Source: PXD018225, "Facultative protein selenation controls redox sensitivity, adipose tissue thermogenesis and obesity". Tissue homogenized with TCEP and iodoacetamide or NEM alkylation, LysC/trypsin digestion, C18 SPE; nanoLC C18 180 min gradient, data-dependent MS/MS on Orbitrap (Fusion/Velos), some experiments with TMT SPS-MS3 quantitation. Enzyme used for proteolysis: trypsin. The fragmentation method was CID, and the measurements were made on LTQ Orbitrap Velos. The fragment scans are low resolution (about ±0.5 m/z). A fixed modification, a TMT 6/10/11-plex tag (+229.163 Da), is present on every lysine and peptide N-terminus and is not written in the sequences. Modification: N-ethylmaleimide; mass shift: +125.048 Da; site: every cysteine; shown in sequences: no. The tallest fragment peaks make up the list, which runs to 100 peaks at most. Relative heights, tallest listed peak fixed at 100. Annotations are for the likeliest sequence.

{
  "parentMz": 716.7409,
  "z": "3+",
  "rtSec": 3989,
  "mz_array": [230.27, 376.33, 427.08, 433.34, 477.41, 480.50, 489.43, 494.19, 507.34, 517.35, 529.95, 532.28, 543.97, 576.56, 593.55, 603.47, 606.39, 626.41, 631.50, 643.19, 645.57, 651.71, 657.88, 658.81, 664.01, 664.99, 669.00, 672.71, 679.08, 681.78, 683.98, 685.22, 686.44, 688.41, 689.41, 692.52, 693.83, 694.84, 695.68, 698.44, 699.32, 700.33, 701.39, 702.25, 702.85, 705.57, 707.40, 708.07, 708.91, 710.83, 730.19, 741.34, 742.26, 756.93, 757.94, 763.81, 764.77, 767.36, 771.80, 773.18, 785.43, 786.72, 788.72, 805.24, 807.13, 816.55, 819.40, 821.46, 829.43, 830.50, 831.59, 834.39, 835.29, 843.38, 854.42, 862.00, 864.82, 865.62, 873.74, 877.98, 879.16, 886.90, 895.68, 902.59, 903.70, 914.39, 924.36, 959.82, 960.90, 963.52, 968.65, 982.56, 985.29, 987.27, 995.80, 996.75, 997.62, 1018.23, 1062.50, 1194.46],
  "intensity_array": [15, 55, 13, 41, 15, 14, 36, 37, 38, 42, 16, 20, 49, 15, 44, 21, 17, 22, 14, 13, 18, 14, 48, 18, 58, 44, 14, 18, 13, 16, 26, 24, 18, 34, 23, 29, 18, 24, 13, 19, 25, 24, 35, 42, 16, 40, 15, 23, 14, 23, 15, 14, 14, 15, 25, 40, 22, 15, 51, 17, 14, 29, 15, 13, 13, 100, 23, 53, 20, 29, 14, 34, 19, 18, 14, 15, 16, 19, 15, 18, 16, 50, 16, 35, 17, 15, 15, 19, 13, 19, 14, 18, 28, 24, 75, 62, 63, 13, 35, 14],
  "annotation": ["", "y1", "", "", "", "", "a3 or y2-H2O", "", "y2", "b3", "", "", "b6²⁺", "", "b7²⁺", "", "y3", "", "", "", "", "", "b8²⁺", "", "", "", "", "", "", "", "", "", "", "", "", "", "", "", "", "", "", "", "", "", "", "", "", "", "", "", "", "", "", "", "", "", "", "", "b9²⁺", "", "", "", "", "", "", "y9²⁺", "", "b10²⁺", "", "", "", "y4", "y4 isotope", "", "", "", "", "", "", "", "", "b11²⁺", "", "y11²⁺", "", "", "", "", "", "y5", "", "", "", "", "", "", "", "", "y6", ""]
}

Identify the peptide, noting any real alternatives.
DGDKLVVECVMK
Confidence: 0.99

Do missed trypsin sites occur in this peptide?
n = 1; after K4.

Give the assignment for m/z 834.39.
The ion y4 gives the peak at m/z 834.39; it corresponds to the last 4 residues (CVMK), charge 1+.

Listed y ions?
y1, y2, y3, y4, y5, y6, y9 and y11.